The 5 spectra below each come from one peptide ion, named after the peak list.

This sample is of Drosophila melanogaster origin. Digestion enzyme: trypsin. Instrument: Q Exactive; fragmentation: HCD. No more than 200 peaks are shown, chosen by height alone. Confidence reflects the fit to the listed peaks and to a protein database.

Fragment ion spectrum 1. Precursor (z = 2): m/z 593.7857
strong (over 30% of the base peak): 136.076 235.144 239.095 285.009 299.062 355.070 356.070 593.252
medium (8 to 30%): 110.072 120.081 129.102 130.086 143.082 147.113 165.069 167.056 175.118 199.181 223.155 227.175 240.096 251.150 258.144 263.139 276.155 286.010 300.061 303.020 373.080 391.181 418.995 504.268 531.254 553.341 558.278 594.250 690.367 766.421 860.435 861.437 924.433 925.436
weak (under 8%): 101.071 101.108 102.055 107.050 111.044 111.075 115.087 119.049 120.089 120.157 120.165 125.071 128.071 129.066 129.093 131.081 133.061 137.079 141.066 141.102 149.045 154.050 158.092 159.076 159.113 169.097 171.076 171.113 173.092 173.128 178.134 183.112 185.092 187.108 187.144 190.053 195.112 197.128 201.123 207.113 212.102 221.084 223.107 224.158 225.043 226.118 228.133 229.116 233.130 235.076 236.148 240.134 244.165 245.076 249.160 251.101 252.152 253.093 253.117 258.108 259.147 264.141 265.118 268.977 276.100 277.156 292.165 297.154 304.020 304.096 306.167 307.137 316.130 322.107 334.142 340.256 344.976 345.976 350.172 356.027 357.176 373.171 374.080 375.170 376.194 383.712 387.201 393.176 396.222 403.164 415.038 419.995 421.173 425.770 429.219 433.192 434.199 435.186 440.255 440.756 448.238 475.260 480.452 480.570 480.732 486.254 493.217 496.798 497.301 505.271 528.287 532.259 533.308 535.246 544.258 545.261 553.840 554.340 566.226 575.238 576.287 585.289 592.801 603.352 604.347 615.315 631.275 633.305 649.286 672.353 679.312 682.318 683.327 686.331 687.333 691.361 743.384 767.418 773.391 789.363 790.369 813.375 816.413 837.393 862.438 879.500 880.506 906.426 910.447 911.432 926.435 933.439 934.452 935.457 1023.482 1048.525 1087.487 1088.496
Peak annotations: {"147.11": "y1", "276.16": "y2", "391.18": "y3", "504.27": "y4", "690.37": "y6", "837.39": "y7", "924.43": "y8", "1087.49": "y9", "544.26": "y9²⁺", "263.14": "b2", "350.17": "b3", "129.10": "y1-H2O", "130.09": "y1-NH3", "258.14": "y2-H2O", "373.17": "y3-H2O", "486.25": "y4-H2O", "672.35": "y6-H2O", "860.44": "y8-CH4SO", "906.43": "y8-H2O", "535.25": "y9-H2O²⁺", "566.23": "b5-H2O", "235.14": "a2", "304.10": "internal-SM(ox)S-H2O", "316.13": "internal-M(ox)SV-H2O", "322.11": "internal-SM(ox)S", "334.14": "internal-M(ox)SV", "421.17": "internal-SM(ox)SV", "101.11": "Imm-K", "102.06": "Imm-E", "136.08": "Imm-Y", "137.08": "Imm-Y 13C", "236.15": "a2 13C", "259.15": "y2-H2O 13C", "264.14": "b2 13C", "277.16": "y2 13C", "505.27": "y4 13C", "861.44": "y8-CH4SO 13C", "862.44": "y8-CH4SO 13C2", "925.44": "y8 13C", "926.44": "y8 13C2", "1088.50": "y9 13C"}
Best match: VYSM(ox)SVIDEK
Estimated confidence: very high, 99%
Lower-ranked matches: none
Mass error: -1.6 ppm
Protein: Mitotic checkpoint control protein (Bub3, O76523)
Organism: Drosophila melanogaster
Stretches of unproven order: S5-V6

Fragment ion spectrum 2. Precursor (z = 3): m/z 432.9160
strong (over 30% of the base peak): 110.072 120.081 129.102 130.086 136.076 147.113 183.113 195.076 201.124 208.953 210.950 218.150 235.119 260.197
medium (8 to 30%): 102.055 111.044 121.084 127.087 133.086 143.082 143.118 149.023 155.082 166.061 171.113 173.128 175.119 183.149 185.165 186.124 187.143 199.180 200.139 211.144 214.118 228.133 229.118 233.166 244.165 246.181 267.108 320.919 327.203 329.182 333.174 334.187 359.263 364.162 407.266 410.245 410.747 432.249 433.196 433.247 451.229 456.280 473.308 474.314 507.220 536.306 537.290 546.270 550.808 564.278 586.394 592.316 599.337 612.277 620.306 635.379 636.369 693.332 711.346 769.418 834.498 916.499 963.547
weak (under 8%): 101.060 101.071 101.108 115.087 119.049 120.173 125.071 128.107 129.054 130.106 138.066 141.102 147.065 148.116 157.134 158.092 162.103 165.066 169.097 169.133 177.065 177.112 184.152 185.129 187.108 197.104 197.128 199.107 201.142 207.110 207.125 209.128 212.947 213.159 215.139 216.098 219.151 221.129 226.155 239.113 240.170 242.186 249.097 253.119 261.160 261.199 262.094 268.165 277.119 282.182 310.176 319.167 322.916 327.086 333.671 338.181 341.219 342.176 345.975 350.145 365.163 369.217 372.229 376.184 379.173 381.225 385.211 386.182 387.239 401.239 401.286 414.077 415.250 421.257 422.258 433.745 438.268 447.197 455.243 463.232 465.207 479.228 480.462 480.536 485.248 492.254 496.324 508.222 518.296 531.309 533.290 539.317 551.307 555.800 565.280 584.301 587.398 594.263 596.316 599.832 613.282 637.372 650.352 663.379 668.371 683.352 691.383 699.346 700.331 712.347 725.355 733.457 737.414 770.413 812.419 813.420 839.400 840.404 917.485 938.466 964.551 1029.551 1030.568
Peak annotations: {"147.11": "y1", "260.20": "y2", "359.26": "y3", "473.31": "y4", "586.39": "y5", "733.46": "y6", "963.55": "y8", "550.81": "y9²⁺", "599.34": "y10²⁺", "197.13": "b2", "334.19": "b3", "463.23": "b4", "564.28": "b5", "711.35": "b6", "938.47": "b8", "129.10": "y1-H2O", "130.09": "y1-NH3", "242.19": "y2-H2O", "456.28": "y4-NH3", "546.27": "b5-H2O", "693.33": "b6-H2O", "169.13": "a2", "683.35": "a6", "327.20": "internal-INV", "364.16": "internal-PHE", "465.21": "internal-PHET", "612.28": "internal-PHETF", "101.11": "Imm-K", "102.06": "Imm-E", "110.07": "Imm-H", "120.08": "Imm-F", "121.08": "Imm-F 13C", "130.11": "y1-H2O 13C", "148.12": "y1 13C", "261.20": "y2 13C", "365.16": "internal-PHE 13C", "474.31": "y4 13C", "551.31": "y9²⁺ 13C", "565.28": "b5 13C", "587.40": "y5 13C", "613.28": "internal-PHETF 13C", "712.35": "b6 13C", "964.55": "y8 13C"}
Best match: VPHETFINVLK
Estimated confidence: very high, 99%
Lower-ranked matches: none
Mass error: +1.8 ppm
Stretches of unproven order: none

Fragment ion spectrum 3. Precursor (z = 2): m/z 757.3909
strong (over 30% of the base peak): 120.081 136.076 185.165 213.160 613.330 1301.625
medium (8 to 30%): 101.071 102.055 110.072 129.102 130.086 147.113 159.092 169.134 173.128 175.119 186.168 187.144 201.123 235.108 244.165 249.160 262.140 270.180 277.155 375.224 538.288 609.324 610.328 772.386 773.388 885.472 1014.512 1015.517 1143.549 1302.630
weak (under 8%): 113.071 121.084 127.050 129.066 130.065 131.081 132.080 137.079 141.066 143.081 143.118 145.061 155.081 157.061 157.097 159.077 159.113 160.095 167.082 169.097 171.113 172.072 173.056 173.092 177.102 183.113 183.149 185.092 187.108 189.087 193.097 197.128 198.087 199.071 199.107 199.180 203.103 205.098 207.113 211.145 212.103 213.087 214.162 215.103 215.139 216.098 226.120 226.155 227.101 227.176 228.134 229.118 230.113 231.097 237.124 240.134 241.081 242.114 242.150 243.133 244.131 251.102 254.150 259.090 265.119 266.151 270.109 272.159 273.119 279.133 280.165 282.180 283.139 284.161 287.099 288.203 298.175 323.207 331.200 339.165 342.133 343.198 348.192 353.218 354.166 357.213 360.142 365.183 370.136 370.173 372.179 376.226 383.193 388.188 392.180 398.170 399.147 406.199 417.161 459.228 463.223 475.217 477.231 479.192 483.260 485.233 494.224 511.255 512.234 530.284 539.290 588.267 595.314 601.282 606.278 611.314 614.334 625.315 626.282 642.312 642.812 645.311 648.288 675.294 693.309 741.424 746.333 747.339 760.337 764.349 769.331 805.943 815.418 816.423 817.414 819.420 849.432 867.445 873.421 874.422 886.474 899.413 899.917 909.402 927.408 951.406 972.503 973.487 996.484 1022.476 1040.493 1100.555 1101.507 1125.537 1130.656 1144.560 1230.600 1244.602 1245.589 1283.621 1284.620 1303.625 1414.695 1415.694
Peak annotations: {"147.11": "y1", "262.14": "y2", "375.22": "y3", "538.29": "y4", "609.32": "y5", "772.39": "y6", "885.47": "y7", "1014.51": "y8", "1143.55": "y9", "1244.60": "y10", "1301.63": "y11", "213.16": "b2", "270.18": "b3", "129.10": "y1-H2O", "130.09": "y1-NH3", "244.13": "y2-H2O", "357.21": "y3-H2O", "1125.54": "y9-H2O", "1283.62": "y11-H2O", "642.31": "y11-H2O²⁺", "353.22": "b4-H2O", "185.17": "a2", "131.08": "internal-GT-CO", "141.07": "internal-GT-H2O", "143.12": "internal-LG-CO", "159.08": "internal-GT", "171.11": "internal-LG", "201.12": "internal-LD-CO", "203.10": "internal-TE-CO", "207.11": "internal-YA-CO", "213.09": "internal-TE-H2O", "215.14": "internal-EL-CO", "229.12": "internal-LD", "231.10": "internal-TE", "235.11": "internal-YA", "241.08": "internal-EE-H2O", "243.13": "internal-EL", "249.16": "internal-LY-CO", "254.15": "internal-LGT-H2O", "259.09": "internal-EE", "272.16": "internal-LGT", "277.16": "internal-LY", "348.19": "internal-LYA", "354.17": "internal-EEL-H2O", "360.14": "internal-TEE", "372.18": "internal-EEL", "388.19": "internal-ELY-H2O", "392.18": "internal-YLD", "398.17": "internal-YAY", "406.20": "internal-ELY", "417.16": "internal-GTEE", "477.23": "internal-ELYA", "511.26": "internal-LYAY", "102.06": "Imm-E", "136.08": "Imm-Y", "137.08": "Imm-Y 13C", "186.17": "a2 13C", "214.16": "b2 13C", "376.23": "y3 13C", "539.29": "y4 13C", "610.33": "y5 13C", "642.81": "y11-H2O²⁺ 13C", "773.39": "y6 13C", "886.47": "y7 13C", "1015.52": "y8 13C", "1144.56": "y9 13C", "1284.62": "y11-H2O 13C", "1302.63": "y11 13C", "1303.63": "y11 13C2"}
Best match: VLGTEELYAYLDK
Estimated confidence: very high, 99%
Lower-ranked matches: none
Mass error: -2.6 ppm
Protein: Casein kinase II subunit alpha (CkIIalpha, P08181)
Organism: Drosophila melanogaster
Stretches of unproven order: V1-L2

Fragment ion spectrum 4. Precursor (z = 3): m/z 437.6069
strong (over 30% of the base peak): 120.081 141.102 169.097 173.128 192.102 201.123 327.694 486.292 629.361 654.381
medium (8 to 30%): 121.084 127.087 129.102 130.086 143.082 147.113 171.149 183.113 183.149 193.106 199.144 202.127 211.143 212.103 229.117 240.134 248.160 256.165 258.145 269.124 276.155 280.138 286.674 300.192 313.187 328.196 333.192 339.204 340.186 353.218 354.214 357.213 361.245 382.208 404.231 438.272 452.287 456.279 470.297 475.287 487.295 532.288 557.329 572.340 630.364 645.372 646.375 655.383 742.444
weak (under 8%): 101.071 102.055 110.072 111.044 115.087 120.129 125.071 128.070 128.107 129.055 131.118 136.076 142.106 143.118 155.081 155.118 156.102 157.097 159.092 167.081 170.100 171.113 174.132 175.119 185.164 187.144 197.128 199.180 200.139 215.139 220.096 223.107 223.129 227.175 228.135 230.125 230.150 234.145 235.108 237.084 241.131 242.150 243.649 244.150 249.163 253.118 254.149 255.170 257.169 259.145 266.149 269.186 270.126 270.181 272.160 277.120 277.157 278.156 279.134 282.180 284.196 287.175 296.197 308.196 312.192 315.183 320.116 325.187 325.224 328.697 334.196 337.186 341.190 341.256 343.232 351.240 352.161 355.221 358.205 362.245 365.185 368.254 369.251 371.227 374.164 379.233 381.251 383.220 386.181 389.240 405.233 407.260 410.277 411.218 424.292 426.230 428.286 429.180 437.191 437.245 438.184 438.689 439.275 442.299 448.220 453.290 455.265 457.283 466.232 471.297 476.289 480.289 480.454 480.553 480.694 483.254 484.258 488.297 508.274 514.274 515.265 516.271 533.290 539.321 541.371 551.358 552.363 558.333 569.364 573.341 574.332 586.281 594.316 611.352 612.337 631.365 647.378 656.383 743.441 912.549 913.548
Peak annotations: {"147.11": "y1", "248.16": "y2", "361.25": "y3", "475.29": "y4", "572.34": "y5", "286.67": "y5²⁺", "629.36": "y6", "315.18": "y6²⁺", "742.44": "y7", "912.55": "y9", "201.12": "b2", "300.19": "b3", "456.28": "b5", "569.36": "b6", "129.10": "y1-H2O", "130.09": "y1-NH3", "230.15": "y2-H2O", "343.23": "y3-H2O", "611.35": "y6-H2O", "612.34": "y6-NH3", "183.11": "b2-H2O", "282.18": "b3-H2O", "381.25": "b4-H2O", "551.36": "b6-H2O", "173.13": "a2", "428.29": "a5", "541.37": "a6", "256.17": "internal-VVG", "269.12": "internal-GPN", "270.18": "internal-VGL", "284.20": "internal-GLI", "325.19": "internal-PNI", "369.25": "internal-VVGL", "382.21": "internal-IGPN", "174.13": "a2 13C", "202.13": "b2 13C", "249.16": "y2 13C", "257.17": "internal-VVG 13C", "270.13": "internal-GPN 13C", "287.18": "y5²⁺ 13C", "362.25": "y3 13C", "457.28": "b5 13C", "476.29": "y4 13C", "552.36": "b6-H2O 13C", "573.34": "y5 13C", "630.36": "y6 13C", "631.37": "y6 13C2", "743.44": "y7 13C", "913.55": "y9 13C"}
Best match: TVVVGLIGPNITK
Estimated confidence: very high, 99%
Lower-ranked matches: none
Mass error: +1.5 ppm
Protein: DNA-binding protein modulo (mod, P13469)
Organism: Drosophila melanogaster
Stretches of unproven order: T1-V2

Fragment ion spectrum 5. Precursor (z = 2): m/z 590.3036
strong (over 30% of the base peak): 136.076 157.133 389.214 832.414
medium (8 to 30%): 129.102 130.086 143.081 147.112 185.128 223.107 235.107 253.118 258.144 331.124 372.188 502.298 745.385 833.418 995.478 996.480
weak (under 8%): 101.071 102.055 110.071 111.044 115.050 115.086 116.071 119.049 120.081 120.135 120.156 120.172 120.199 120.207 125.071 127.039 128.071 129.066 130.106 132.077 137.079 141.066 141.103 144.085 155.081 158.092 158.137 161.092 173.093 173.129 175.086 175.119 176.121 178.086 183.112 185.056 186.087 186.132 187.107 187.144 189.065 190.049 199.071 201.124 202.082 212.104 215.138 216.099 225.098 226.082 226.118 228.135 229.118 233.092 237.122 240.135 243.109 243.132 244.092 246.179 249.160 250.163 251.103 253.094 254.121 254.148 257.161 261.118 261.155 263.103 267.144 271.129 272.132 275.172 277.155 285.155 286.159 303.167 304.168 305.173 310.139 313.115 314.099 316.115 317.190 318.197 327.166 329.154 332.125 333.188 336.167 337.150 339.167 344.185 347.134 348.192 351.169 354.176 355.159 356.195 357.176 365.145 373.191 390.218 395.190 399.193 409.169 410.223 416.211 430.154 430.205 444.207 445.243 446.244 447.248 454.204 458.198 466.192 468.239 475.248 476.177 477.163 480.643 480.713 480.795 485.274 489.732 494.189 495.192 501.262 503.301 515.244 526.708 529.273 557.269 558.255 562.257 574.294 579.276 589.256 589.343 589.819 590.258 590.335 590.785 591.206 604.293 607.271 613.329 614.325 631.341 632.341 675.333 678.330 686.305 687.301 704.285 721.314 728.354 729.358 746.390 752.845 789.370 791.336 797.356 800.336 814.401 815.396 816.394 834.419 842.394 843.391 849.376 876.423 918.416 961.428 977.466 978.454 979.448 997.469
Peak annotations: {"147.11": "y1", "275.17": "y2", "389.21": "y3", "502.30": "y4", "631.34": "y5", "745.39": "y6", "832.41": "y7", "995.48": "y8", "185.13": "b2", "348.19": "b3", "129.10": "y1-H2O", "130.09": "y1-NH3", "257.16": "y2-H2O", "258.14": "y2-NH3", "372.19": "y3-NH3", "485.27": "y4-NH3", "613.33": "y5-H2O", "728.35": "y6-NH3", "814.40": "y7-H2O", "815.40": "y7-NH3", "977.47": "y8-H2O", "978.45": "y8-NH3", "489.73": "y8-NH3²⁺", "157.13": "a2", "202.08": "internal-SN", "215.14": "internal-EI-CO", "216.10": "internal-NE-CO", "223.11": "internal-YS-CO", "226.08": "internal-NE-H2O", "228.14": "internal-IN", "233.09": "internal-YS-H2O", "243.11": "internal-NQ", "243.13": "internal-EI", "244.09": "internal-NE", "249.16": "internal-LY-CO", "251.10": "internal-YS", "277.16": "internal-LY", "313.12": "internal-SNE-H2O", "331.12": "internal-SNE", "339.17": "internal-NEI-H2O", "347.13": "internal-YSN-H2O", "356.20": "internal-INQ", "357.18": "internal-NEI", "365.15": "internal-YSN", "444.21": "internal-SNEI", "494.19": "internal-YSNE", "101.07": "Imm-Q", "102.06": "Imm-E", "136.08": "Imm-Y", "130.11": "y1-H2O 13C", "137.08": "Imm-Y 13C", "158.14": "a2 13C", "186.13": "b2 13C", "250.16": "internal-LY-CO 13C", "332.13": "internal-SNE 13C", "373.19": "y3-NH3 13C", "390.22": "y3 13C", "495.19": "internal-YSNE 13C", "503.30": "y4 13C", "632.34": "y5 13C", "729.36": "y6-NH3 13C", "746.39": "y6 13C", "816.39": "y7-NH3 13C", "833.42": "y7 13C", "834.42": "y7 13C2", "996.48": "y8 13C"}
Best match: ALYSNEINQK
Estimated confidence: very high, 99%
Lower-ranked matches: none
Mass error: -0.4 ppm
Protein: GEO07784p1 (Mpp6, Q95PE4)
Organism: Drosophila melanogaster
Stretches of unproven order: A1-L2